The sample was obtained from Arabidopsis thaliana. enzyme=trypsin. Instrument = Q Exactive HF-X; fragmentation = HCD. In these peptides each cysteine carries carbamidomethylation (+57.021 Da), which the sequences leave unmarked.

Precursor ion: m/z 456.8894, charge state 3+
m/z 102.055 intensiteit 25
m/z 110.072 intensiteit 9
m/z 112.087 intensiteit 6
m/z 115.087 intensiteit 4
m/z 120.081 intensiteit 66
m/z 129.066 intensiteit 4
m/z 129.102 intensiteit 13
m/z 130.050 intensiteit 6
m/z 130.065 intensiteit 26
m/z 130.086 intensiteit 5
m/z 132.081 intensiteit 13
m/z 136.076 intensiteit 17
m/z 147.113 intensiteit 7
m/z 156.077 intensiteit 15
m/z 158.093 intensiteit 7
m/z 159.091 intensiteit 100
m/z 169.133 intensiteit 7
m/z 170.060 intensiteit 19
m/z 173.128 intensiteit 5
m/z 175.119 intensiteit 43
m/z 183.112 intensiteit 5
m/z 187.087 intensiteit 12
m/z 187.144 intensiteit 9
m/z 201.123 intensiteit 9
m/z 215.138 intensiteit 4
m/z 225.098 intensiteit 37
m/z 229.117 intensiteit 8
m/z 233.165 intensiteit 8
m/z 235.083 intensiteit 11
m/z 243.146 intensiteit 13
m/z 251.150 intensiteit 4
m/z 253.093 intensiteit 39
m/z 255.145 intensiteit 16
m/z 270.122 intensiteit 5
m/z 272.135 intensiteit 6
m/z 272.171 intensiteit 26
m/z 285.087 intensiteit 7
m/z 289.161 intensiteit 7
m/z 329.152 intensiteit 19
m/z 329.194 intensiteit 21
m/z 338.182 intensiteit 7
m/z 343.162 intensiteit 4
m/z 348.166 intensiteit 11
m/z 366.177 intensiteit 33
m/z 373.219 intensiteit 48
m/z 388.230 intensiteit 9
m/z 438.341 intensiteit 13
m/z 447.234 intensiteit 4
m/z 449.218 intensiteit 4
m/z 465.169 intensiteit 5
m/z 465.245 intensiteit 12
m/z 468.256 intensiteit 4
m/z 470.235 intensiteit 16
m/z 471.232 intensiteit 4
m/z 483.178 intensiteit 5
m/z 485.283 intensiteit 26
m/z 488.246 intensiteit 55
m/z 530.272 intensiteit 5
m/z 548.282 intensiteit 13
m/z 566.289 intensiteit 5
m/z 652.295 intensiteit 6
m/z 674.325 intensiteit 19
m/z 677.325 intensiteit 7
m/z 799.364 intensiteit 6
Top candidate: N(+0.98)HIVTEWDTPR
Reliability: very strong, 99%
Other candidates: nothing close
Elemental formula: C60H89N17O20; Monoisotopic mass: 1367.6470 Da; Mass error: -0.4 ppm; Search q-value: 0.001
Peak labels: 175.12 -> y(1), 272.17 -> y(2), 373.22 -> y(3), 488.25 -> y(4), 674.33 -> y(5), 253.09 -> b(2), 366.18 -> b(3), 465.25 -> b(4), 566.29 -> b(5), 158.09 -> y(1)-17, 255.15 -> y(2)-17, 470.24 -> y(4)-18, 329.15 -> y(5)-17^2, 235.08 -> b(2)-18, 447.23 -> b(4)-18, 548.28 -> b(5)-18, 677.33 -> b(6)-18, 225.10 -> a(2), 338.18 -> a(3), 173.13 -> internal VT-28, 183.11 -> internal VT-18, 201.12 -> internal VT, 251.15 -> internal HI, 102.06 -> immonium E, 110.07 -> immonium H, 112.09 -> immonium R-17, 159.09 -> immonium W